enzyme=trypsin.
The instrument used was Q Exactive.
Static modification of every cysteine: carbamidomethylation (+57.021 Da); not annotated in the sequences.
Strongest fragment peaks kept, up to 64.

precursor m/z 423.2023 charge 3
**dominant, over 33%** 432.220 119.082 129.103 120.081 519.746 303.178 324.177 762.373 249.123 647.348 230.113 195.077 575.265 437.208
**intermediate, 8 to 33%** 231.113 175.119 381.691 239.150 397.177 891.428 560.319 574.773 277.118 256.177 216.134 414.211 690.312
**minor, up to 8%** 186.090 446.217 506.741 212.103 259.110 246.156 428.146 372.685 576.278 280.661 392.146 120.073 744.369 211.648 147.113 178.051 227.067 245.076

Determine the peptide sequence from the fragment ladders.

The neutral mass is 1266.585 Da for the 3+ precursor at m/z 423.2023.

y fragments, read from the C-terminus, starting with one water and one proton (19.018):
y1 175.119: +156.101 = R
y2 246.156: +71.037 = A
y3 303.178: +57.022 = G
y4 432.220: +129.042 = E
y5 560.319: +128.099 = K
y6 647.348: +87.029 = S
y7 762.373: +115.025 = D
y8 891.428: +129.055 = E
MH+ minus the last y ion: 376.16 = residues left unassigned

From these steps alone: [376.16]EDSKEGAR.

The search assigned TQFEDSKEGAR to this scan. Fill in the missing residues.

376.16: TQF, 376.175 by calculation
Calculated mass 1266.584 Da; observed 1266.585 Da.

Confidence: firm
Peak assignments: imm. F = 120.081 | y1 = 175.119 | b2-H2O = 212.103 | int. SK = 216.134 | int. ED-H2O = 227.067 | b2 = 230.113 | int. ED = 245.076 | y2 = 246.156 | int. FE-CO = 249.123 | int. FE-H2O = 259.110 | int. FE = 277.118 | y5^2 = 280.661 | y3 = 303.178 | y6^2 = 324.177 | y7-H2O^2 = 372.685 | y7^2 = 381.691 | int. FED = 392.146 | y4-H2O = 414.211 | y4 = 432.220 | y8-H2O^2 = 437.208 | y8^2 = 446.217 | y9^2 = 519.746 | y5 = 560.319 | y10-H2O^2 = 574.773 | y10-NH3^2 = 575.265 | y6 = 647.348 | y7-H2O = 744.369 | y7 = 762.373 | y8 = 891.428